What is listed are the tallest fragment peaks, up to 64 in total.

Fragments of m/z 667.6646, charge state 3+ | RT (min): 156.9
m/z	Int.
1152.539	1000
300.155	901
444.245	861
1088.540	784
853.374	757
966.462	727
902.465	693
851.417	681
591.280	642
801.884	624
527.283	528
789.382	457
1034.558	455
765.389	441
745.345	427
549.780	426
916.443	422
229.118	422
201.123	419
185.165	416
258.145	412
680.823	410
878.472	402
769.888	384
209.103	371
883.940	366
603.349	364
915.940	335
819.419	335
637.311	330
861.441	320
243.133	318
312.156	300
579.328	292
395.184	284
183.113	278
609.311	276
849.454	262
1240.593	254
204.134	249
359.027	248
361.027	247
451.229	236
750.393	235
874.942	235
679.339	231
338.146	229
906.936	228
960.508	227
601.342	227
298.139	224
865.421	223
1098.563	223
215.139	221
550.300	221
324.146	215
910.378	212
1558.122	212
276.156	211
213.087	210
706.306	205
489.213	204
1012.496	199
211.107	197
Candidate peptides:
1. GLEVIEAHWLFDM(ox)PAEK (confidence 0.99)
Elemental formula: C92H137N21O27S
Error: +0.3 ppm
Cleavages seen: 12 of 16
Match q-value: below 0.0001
Organism: Chlorobaculum tepidum
Matched peaks:
m/z 276.156: y2
m/z 444.245: y4
m/z 591.280: y5
m/z 706.306: y6
m/z 853.374: y7
m/z 966.462: y8
m/z 1152.539: y9
m/z 680.823: y11(2+)
m/z 745.345: y12(2+)
m/z 801.884: y13(2+)
m/z 851.417: y14(2+)
m/z 915.940: y15(2+)
m/z 300.155: b3
m/z 849.454: b8
m/z 258.145: y2-H2O
m/z 527.283: y5-CH4SO
m/z 789.382: y7-CH4SO
m/z 902.465: y8-CH4SO
m/z 1088.540: y9-CH4SO
m/z 769.888: y13-CH4SO(2+)
m/z 819.419: y14-CH4SO(2+)
m/z 883.940: y15-CH4SO(2+)
m/z 906.936: y15-H2O(2+)
m/z 298.139: int(PAE)
m/z 338.146: int(EAH)
m/z 395.184: int(AHW)
m/z 451.229: int(IEAH)
m/z 916.443: y15(2+) isotope

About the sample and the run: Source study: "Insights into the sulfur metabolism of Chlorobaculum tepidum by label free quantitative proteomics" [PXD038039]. The sample was taken from Chlorobaculum tepidum TLS. Conditions of this sample: material: whole cell lysate; time: 40 hours post incubation. Digest: trypsin. Fragmentation = HCD.